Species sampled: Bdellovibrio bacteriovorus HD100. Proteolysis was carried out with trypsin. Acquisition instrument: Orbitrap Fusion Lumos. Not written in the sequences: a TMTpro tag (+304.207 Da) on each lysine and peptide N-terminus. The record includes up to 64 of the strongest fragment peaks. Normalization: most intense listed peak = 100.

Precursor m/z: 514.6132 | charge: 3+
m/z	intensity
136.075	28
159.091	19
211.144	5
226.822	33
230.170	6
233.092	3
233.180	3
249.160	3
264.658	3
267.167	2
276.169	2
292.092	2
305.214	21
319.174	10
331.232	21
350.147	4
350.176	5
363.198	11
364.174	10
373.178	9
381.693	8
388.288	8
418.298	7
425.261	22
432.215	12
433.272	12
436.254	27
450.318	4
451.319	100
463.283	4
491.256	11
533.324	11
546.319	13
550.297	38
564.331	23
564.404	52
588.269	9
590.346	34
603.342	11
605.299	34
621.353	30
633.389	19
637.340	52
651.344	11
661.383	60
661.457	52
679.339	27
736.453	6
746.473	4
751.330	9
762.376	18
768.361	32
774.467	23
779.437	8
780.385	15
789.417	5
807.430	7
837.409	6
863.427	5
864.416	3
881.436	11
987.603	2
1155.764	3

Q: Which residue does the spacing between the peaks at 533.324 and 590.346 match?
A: Observed difference: 57.022. Matching residue: glycine (G). Residue mass: 57.021.

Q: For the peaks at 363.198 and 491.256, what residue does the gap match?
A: It works out to 128.058, which fits glutamine (Q) (residue mass 128.059).

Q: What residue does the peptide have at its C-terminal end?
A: It is arginine (R).

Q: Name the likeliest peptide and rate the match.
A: LDGALYNQSTR
P(correct): 99%
Other candidates: none close

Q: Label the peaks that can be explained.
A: 661.383 is b4; 590.346 is b3; 605.299 is y5; 768.361 is y6; 136.075 is imm(Y); 774.467 is b5; 305.214 is tag ion; 633.389 is a4; 533.324 is b2; 363.198 is y3; 491.256 is y4; 588.269 is y5-NH3; 751.330 is y6-NH3; 418.298 is b1; 863.427 is y7-H2O; 746.473 is a5; 864.416 is y7-NH3; 276.169 is y2